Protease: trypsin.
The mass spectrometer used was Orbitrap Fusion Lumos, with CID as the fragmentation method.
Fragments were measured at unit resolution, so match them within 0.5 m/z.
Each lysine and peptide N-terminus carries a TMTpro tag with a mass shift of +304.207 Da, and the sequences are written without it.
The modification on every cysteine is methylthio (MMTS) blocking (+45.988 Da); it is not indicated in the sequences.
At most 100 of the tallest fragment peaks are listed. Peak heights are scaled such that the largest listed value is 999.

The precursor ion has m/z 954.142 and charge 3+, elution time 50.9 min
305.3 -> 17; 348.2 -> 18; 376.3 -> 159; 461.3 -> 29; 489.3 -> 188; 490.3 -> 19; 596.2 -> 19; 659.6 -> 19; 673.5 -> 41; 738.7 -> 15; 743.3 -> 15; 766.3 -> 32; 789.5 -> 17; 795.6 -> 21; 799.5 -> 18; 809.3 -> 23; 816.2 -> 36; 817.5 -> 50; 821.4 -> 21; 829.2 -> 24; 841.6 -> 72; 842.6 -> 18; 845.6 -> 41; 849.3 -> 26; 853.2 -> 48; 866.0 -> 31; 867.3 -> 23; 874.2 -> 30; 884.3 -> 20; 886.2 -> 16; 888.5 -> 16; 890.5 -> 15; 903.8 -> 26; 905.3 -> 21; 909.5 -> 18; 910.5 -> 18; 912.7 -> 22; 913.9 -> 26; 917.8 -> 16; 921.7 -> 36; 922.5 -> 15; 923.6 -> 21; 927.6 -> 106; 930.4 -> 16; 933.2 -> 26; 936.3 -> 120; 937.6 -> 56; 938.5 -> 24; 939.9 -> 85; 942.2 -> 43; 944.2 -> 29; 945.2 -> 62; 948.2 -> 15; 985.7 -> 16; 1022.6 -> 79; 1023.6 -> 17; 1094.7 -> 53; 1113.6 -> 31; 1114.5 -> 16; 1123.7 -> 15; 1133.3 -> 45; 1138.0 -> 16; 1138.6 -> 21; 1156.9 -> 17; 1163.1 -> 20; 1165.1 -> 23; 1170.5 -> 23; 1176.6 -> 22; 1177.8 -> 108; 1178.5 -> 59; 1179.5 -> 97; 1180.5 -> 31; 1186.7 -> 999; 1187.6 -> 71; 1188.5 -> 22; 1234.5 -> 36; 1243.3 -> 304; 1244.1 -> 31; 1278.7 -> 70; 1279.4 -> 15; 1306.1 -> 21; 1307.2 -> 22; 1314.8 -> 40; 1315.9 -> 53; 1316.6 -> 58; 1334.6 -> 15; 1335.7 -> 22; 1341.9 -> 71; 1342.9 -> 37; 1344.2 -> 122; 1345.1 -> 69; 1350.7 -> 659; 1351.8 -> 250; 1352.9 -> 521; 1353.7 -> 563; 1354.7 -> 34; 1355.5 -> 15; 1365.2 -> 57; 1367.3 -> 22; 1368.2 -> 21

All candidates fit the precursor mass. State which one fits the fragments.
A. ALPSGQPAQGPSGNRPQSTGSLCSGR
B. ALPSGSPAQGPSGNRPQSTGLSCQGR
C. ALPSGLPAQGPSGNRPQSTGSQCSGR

Result: B, ALPSGSPAQGPSGNRPQSTGLSCQGR. Per candidate, the matched b and y ions number 11 for A, 25 for B and 11 for C.

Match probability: 0.99
Peak identities: 1186.7 [y(24)^2], 1243.3 [y(25)^2], 489.3 [b(2)], 376.3 [b(1)], 936.3 [y(9)-18], 1177.8 [y(24)-18^2], 1179.5 [y(11)], 1022.6 [y(20)^2], 841.6 [b(15)^2], 1094.7 [y(22)^2], 817.5 [b(6)], 1133.3 [b(21)^2], 673.5 [b(4)], 766.3 [y(7)], 1113.6 [b(9)], 1180.5 [y(11)+i], 461.3 [a(2)], 1170.5 [b(10)], 867.3 [y(8)], 1176.6 [b(22)^2], 1335.7 [y(12)], 490.3 [b(2)+i], 1114.5 [b(9)+i]